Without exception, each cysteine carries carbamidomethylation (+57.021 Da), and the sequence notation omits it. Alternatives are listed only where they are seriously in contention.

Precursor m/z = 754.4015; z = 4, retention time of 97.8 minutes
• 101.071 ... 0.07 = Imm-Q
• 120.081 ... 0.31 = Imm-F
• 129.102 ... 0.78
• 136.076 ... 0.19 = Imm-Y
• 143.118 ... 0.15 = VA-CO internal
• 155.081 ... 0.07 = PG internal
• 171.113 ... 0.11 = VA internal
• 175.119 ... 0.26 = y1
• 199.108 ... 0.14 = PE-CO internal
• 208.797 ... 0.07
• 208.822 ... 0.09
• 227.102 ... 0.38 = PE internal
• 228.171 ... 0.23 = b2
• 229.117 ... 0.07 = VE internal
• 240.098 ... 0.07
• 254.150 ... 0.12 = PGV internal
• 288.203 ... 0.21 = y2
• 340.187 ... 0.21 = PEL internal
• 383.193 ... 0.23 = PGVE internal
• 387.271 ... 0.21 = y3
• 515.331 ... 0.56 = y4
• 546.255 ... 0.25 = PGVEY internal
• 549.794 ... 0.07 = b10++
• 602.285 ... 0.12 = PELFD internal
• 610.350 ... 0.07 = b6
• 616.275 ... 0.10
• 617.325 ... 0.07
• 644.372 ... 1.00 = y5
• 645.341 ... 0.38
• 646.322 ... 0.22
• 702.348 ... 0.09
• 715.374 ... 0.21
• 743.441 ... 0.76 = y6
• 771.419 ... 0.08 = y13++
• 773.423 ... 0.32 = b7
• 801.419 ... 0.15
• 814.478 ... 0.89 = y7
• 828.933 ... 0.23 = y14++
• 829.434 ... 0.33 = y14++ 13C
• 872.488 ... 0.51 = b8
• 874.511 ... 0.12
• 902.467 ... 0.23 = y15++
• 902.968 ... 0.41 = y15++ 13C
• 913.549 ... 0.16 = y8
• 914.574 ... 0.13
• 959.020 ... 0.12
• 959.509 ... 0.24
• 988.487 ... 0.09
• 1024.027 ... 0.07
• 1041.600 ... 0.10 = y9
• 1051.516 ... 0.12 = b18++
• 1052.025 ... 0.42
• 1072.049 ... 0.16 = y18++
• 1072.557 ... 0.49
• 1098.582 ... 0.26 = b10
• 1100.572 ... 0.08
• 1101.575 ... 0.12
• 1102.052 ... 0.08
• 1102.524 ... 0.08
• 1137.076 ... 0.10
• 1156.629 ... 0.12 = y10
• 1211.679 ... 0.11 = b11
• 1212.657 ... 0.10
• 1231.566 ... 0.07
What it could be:
1) VKPGVEYVPELFDEQKDQVAVEQVLR 99%
Modified residues: none
Molecular formula: C136H216N34O43
Calculated mass: 3013.5761 Da
Explained intensity: 68%
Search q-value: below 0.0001
Neutral mass: 3013.577 Da
Stretches of unproven order: V1-K2, P3-E6, P9-E10, E14-K16

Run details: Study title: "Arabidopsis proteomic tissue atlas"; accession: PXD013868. Taxon: Arabidopsis thaliana. Sample details: strain: Columbia-0; genotype: wild type. Proteins were cut into peptides with trypsin. Setup: Q Exactive HF, HCD.